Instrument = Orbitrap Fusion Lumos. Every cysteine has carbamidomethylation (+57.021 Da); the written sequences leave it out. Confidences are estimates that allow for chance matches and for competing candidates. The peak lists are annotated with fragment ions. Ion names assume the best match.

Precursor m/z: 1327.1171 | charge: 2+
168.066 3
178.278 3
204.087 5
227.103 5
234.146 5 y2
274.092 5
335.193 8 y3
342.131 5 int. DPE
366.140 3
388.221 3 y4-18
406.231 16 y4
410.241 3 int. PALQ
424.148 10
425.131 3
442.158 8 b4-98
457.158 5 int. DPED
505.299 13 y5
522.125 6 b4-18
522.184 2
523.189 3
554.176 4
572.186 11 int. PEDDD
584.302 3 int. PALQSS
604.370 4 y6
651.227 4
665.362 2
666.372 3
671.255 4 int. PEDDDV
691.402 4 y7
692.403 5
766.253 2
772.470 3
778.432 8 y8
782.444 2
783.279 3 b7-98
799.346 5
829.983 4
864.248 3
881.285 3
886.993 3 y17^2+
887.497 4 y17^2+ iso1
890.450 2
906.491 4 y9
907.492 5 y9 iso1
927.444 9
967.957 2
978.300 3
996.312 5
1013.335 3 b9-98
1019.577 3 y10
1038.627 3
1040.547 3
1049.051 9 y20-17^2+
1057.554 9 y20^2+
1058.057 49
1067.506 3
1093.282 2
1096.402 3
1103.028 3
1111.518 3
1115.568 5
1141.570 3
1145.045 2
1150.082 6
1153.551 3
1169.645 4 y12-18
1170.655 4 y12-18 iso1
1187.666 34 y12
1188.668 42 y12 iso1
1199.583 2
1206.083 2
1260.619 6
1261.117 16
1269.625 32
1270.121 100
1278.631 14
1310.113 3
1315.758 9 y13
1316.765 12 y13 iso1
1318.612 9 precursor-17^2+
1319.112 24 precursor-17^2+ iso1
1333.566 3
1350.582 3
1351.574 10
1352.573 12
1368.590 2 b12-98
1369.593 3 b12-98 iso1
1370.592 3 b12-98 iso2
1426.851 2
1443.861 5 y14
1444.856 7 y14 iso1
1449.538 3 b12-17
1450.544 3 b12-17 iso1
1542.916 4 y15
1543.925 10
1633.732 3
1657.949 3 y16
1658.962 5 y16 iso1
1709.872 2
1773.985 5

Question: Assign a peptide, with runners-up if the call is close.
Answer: QES[+79.9663]DPEDDDVKKPALQSSVVATSK
Posterior probability: 0.99